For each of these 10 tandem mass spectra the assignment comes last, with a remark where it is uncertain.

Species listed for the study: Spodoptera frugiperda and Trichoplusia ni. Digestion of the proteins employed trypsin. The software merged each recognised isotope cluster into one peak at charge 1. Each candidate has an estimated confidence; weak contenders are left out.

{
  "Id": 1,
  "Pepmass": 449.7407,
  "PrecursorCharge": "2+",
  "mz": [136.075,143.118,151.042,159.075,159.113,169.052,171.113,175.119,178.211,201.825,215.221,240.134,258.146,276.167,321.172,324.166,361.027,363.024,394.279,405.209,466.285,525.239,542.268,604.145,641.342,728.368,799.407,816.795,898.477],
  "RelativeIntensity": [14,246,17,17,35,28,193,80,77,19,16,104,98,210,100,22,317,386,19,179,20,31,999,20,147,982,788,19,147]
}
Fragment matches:
  175.119 y1+
  276.167 y2+
  405.209 y3+
  542.268 y4+
  641.342 y5+
  321.172 y5++
  728.368 y6+
  799.407 y7+
  171.113 b2+
  258.146 b3+
  525.239 y4-NH3+
  240.134 b3-H2O+
  143.118 a2+
  898.477 precursor+
  159.075 int AS
  324.166 int SVH
Sequence: VASVHETR
Certainty: high

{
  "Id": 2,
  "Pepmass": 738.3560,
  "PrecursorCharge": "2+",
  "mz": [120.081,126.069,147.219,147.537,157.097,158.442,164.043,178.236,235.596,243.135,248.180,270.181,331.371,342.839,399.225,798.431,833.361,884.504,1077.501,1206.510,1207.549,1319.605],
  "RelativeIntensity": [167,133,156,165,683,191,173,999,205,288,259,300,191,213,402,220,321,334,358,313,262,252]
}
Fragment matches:
  833.361 y7+
  1077.501 y9+
  1206.510 y10+
  1319.605 y11+
  157.097 b1+
  270.181 b2+
  399.225 b3+
Sequence: (+43.01)-LLEMLNDQAEEK
Certainty: low

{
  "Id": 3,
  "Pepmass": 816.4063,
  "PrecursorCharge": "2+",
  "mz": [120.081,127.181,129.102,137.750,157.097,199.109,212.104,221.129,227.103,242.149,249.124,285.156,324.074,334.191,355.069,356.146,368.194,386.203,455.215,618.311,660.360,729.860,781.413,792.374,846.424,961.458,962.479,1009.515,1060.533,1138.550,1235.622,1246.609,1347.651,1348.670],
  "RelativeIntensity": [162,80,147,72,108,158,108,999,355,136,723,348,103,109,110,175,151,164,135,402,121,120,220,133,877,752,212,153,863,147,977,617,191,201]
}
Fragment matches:
  660.360 y5+
  846.424 y7+
  961.458 y8+
  1060.533 y9+
  1246.609 y10+
  1347.651 y11+
  157.097 b1+
  285.156 b2+
  386.203 b3+
  368.194 b3-H2O+
  129.102 a1+
Sequence: (+43.01)-IQTWVDGEEDRLK
Certainty: fairly high

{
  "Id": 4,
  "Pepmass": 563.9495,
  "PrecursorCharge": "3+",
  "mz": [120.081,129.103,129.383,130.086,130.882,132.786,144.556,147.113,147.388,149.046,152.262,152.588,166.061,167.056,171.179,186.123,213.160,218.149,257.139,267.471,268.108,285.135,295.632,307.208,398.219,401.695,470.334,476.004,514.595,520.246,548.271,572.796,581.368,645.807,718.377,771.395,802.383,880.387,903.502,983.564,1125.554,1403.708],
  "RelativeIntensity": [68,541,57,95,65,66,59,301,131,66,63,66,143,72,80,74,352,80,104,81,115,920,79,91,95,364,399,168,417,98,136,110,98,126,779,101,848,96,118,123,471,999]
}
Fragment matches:
  147.113 y1+
  218.149 y2+
  548.271 y6+
  718.377 y8+
  903.502 y10+
  645.807 y13++
  1403.708 y14+
  285.135 b2+
  398.219 b3+
  129.103 y1-H2O+
  130.086 y1-NH3+
  257.139 a2+
  186.123 int GK
  120.081 imm. F
Sequence: FHIEEEGKGIDASGAK isolated at M+2
Certainty: fairly high

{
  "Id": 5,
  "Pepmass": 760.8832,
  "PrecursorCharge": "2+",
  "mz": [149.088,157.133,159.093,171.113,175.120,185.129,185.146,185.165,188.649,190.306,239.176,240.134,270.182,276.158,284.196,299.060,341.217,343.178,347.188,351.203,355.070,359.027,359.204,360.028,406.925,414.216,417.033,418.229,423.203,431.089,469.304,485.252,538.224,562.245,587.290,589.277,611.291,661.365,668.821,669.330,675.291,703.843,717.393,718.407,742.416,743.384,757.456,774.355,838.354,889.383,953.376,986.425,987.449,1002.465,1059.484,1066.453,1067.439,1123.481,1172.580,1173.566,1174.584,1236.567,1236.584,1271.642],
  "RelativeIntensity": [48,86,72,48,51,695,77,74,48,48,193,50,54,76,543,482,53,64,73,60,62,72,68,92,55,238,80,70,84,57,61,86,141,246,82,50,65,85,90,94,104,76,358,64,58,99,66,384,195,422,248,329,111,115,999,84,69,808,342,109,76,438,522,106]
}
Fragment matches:
  175.120 y1+
  423.203 y3+
  538.224 y4+
  675.291 y5+
  838.354 y6+
  953.376 y7+
  1066.453 y8+
  1123.481 y9+
  562.245 y9++
  1236.567 y10+
  703.843 y12++
  185.129 b2+
  284.196 b3+
  359.204 y3-CH4SO+
  611.291 y5-CH4SO+
  774.355 y6-CH4SO+
  889.383 y7-CH4SO+
  1002.465 y8-CH4SO+
  1059.484 y9-CH4SO+
  1271.642 y11-CH4SO+
  157.133 a2+
  270.182 int VLG
  341.217 int AVLG
Sequence: IAVLGLDYHDM(+15.99)TR isolated at M+1
Certainty: high

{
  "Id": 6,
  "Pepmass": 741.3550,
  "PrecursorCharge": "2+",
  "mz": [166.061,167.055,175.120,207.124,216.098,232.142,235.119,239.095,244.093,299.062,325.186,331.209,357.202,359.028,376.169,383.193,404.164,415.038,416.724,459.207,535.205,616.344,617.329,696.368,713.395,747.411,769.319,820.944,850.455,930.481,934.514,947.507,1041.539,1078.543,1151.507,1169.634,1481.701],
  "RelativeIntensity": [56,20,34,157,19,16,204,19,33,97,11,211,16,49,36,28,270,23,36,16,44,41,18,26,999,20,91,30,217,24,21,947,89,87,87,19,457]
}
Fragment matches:
  175.120 y1+
  232.142 y2+
  331.209 y3+
  616.344 y6+
  713.395 y7+
  357.202 y7++
  850.455 y8+
  947.507 y9+
  1078.543 y10+
  404.164 b3+
  535.205 b4+
  769.319 b6+
  1151.507 b10+
  696.368 y7-NH3+
  416.724 y8-H2O++
  930.481 y9-NH3+
  376.169 a3+
  1481.701 precursor+
  207.124 int PH-CO
  235.119 int PH
  383.193 int PGLD
Sequence: C(+39.99)FLMPHPGLDVGR
Certainty: medium

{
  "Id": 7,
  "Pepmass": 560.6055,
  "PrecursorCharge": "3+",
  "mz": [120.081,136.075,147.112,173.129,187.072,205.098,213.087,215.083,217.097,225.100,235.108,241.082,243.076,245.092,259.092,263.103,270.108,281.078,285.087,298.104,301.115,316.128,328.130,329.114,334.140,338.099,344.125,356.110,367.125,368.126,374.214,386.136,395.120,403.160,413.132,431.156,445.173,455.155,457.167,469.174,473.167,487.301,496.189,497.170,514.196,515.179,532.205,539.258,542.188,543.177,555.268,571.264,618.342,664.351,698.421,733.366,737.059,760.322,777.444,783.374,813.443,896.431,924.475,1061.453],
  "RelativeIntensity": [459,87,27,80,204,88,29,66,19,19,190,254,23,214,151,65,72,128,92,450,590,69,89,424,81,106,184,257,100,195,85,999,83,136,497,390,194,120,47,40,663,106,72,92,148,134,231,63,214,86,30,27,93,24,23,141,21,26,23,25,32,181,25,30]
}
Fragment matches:
  374.214 y3+
  487.301 y4+
  618.342 y5+
  733.366 y6+
  896.431 y7+
  539.258 b5+
  783.374 b7+
  1061.453 b9+
  173.129 a2+
  120.081 imm. F
  136.075 imm. Y
Sequence: SISHNPFYDMLAQR isolated at M+1
Certainty: medium

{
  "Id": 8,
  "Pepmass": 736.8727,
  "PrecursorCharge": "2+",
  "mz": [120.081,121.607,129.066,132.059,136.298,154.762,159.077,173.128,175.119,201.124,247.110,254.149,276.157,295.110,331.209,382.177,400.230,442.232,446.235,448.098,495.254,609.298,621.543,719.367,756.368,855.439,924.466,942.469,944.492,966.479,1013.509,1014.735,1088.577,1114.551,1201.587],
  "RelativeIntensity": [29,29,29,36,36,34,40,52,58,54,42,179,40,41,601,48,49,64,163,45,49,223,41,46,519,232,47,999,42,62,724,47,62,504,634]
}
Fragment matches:
  175.119 y1+
  331.209 y3+
  446.235 y4+
  609.298 y5+
  756.368 y6+
  855.439 y7+
  942.469 y8+
  1013.509 y9+
  1114.551 y10+
  1201.587 y11+
  159.077 b2+
  924.466 y8-H2O+
  254.149 b3-H2O+
  442.232 b5-H2O+
  173.128 int SL-CO
  201.124 int SL
  120.081 imm. F
Sequence: ASLSTASVFYN(+0.98)GVR
Certainty: high

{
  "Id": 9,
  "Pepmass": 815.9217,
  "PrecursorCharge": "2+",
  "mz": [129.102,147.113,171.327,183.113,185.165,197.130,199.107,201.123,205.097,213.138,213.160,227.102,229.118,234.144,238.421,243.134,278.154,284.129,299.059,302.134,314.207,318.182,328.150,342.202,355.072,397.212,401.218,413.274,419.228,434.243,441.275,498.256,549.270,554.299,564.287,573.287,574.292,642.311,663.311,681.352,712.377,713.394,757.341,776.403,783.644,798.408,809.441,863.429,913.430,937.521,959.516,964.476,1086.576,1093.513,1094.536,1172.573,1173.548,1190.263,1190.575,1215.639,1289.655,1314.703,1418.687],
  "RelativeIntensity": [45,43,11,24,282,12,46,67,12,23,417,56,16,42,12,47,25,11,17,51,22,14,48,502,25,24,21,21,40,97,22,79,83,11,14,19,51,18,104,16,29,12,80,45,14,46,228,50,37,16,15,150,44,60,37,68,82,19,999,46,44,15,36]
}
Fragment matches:
  147.113 y1+
  278.154 y2+
  434.243 y4+
  549.270 y5+
  663.311 y6+
  776.403 y7+
  863.429 y8+
  964.476 y9+
  1093.513 y10+
  1190.575 y11+
  1289.655 y12+
  1418.687 y13+
  213.160 b2+
  342.202 b3+
  441.275 b4+
  129.102 y1-H2O+
  1172.573 y11-H2O+
  1173.548 y11-NH3+
  185.165 a2+
  314.207 a3+
  413.274 a4+
  183.113 int SL-H2O
  197.130 int VP
  199.107 int PE-CO
  201.123 int SL
  227.102 int PE
  229.118 int EV
  243.134 int LE
  328.150 int PET
  642.311 int PETSLN
Sequence: VLEVPETSLNN(+0.98)GVMK
Certainty: high

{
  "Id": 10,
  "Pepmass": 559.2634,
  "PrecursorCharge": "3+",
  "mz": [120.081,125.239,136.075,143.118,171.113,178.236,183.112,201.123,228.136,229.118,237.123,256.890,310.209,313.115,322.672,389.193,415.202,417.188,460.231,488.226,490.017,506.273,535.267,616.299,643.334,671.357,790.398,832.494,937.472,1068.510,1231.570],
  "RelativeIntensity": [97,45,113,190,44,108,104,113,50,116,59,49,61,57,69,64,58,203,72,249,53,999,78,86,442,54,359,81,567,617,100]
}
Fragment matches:
  506.273 y4+
  643.334 y5+
  790.398 y6+
  937.472 y7+
  1068.510 y8+
  1231.570 y9+
  616.299 y9++
  229.118 b2+
  460.231 y7-H2O++
  201.123 a2+
  120.081 imm. F
  136.075 imm. Y
Sequence: IDNTYMFFHPSFR isolated at M+1
Certainty: high